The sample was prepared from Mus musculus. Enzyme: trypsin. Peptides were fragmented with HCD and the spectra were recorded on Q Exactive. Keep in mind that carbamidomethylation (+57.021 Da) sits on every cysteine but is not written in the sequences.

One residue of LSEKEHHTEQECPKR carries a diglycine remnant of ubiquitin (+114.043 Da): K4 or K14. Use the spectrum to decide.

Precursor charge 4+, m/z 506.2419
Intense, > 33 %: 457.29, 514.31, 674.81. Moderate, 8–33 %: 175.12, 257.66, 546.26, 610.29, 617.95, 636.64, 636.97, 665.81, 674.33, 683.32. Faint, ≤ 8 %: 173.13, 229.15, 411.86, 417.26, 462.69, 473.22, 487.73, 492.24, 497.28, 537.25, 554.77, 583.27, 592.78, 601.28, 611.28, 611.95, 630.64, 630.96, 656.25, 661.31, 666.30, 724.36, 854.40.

The site is K14, that is, LSEKEHHTEQECPK[+114.0429]R. Judged by y3 at 514.31, b10^2+ at 610.29 and b11^2+ at 674.81, the fit is to K14 and not to K4.

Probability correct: 99%
Interpreted peaks: 173.13 [a2], 175.12 [y1], 257.66 [y3^2+], 417.26 [y2], 473.22 [b8-NH3^2+], 497.28 [y3-NH3], 514.31 [y3], 537.25 [b9-H2O^2+], 546.26 [b9^2+], 601.28 [b10-H2O^2+], 610.29 [b10^2+], 636.97 [y14^3+], 665.81 [b11-H2O^2+], 666.30 [b11-NH3^2+], 674.33 [y4], 674.81 [b11^2+], 724.36 [b6]